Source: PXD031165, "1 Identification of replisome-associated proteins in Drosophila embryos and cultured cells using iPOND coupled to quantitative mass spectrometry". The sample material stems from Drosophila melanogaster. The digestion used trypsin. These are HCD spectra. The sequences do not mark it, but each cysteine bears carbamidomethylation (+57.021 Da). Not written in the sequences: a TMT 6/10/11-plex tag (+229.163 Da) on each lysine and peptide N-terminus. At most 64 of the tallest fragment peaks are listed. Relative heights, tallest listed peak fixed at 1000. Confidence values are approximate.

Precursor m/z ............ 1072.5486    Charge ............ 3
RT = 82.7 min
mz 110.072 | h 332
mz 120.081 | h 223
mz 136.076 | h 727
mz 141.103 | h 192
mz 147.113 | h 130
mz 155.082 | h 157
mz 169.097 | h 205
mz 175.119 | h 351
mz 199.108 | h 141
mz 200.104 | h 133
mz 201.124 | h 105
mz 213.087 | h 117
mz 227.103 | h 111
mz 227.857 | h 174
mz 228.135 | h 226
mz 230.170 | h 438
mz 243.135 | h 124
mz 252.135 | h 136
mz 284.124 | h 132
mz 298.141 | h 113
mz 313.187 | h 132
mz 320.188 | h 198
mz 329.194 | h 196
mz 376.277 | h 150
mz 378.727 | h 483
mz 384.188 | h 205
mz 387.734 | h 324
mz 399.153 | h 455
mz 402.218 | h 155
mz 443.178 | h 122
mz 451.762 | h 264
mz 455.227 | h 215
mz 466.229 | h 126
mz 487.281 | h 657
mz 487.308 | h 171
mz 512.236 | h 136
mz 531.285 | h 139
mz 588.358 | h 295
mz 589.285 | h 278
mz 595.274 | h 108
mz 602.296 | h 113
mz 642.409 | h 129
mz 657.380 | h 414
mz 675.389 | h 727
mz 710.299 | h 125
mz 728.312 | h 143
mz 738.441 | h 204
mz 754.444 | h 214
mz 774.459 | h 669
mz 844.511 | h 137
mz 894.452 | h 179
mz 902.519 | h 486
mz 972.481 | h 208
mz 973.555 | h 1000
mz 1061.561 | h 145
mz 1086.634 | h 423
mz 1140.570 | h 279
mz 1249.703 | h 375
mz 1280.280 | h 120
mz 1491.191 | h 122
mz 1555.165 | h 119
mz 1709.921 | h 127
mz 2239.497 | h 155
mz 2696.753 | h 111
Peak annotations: [(384.188, "y3 +HLD"), (455.227, "y4 +A"), (602.296, "y5 +F"), (972.481, "y9"), (1140.570, "y11 +PA"), (487.308, "b3 +GSI"), (588.358, "b4 +T"), (675.389, "b5 +S"), (774.459, "b6 +V"), (902.519, "b7 +Q"), (973.555, "b8 +A"), (1086.634, "b9 +I"), (1249.703, "b10 +Y"), (657.380, "b5-H2O"), (141.103, "internal PA-CO"), (169.097, "internal PA"), (200.104, "internal QA"), (201.124, "internal SI"), (213.087, "internal DP"), (228.135, "internal VQ"), (284.124, "internal PAD"), (313.187, "internal QAI"), (399.153, "internal PADD"), (512.236, "internal PADDL"), (110.072, "Imm-H"), (120.081, "Imm-F"), (136.076, "Imm-Y"), (230.170, "whole tag")]
Shortlist:
1. GSITSVQAIYVPADDLTDPAPATTFAHLD (highly likely)
Modifications: only the fixed ones
Theoretical neutral mass: 3214.6237 Da
Share of listed intensity explained: 58%
Backbone bonds with an ion: 13 of 28
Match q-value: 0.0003
Stretches of unproven order: G1-I3, V11-D18, P19-A20, P21-T24, H27-D29